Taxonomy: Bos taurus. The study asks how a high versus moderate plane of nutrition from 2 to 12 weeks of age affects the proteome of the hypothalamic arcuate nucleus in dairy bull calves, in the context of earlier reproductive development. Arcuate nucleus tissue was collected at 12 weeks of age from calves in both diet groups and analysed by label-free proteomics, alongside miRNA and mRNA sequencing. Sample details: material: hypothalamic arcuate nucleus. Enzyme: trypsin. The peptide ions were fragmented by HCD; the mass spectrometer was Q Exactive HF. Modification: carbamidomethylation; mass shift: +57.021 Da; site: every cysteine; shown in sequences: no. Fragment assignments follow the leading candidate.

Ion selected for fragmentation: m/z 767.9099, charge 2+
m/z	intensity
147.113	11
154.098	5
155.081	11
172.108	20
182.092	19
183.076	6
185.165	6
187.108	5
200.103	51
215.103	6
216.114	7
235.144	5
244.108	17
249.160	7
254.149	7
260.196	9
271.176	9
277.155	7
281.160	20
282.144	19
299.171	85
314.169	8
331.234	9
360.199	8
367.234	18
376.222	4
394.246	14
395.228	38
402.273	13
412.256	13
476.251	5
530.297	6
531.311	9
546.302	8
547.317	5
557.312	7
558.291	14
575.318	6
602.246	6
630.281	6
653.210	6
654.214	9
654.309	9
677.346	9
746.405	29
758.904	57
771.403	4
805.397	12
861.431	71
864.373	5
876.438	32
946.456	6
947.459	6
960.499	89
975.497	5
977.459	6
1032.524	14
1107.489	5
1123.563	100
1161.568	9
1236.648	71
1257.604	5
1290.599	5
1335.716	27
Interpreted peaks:
| m/z | ion |
|---|---|
| 147.113 | y1+ +K |
| 260.196 | y2+ +L |
| 331.234 | y3+ +A |
| 402.273 | y4+ +A |
| 531.311 | y5+ +E |
| 746.405 | y7+ +SQ |
| 861.431 | y8+ +D |
| 960.499 | y9+ +V |
| 1123.563 | y10+ +Y |
| 1236.648 | y11+ +L |
| 1335.716 | y12+ +V |
| 200.103 | b2+ +QA |
| 299.171 | b3+ +V |
| 412.256 | b4+ +L |
| 575.318 | b5+ +Y |
| 876.438 | b8+ +VDS |
| 182.092 | b2-H2O+ |
| 183.076 | b2-NH3+ |
| 281.160 | b3-H2O+ |
| 282.144 | b3-NH3+ |
| 394.246 | b4-H2O+ |
| 395.228 | b4-NH3+ |
| 557.312 | b5-H2O+ |
| 558.291 | b5-NH3+ |
| 771.403 | b7-H2O+ |
| 1257.604 | b12-H2O+ |
| 172.108 | a2+ |
| 271.176 | a3+ |
| 758.904 | prec-H2O++ |
| 187.108 | internal-VD-CO |
| 215.103 | internal-VD |
| 249.160 | internal-LY-CO |
| 277.155 | internal-LY |
| 376.222 | internal-VLY |
Rank 1: QAVLYVDSQEAALK, probability 99%
PTMs: none | Chemical formula: C68H111N17O23 | Calculated mass: 1533.8039 Da | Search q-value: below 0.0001 | From protein: Ketimine reductase mu-crystallin (CRYM, Q2KHX6) | Location: 243-256 | Neutral mass: 1533.805 Da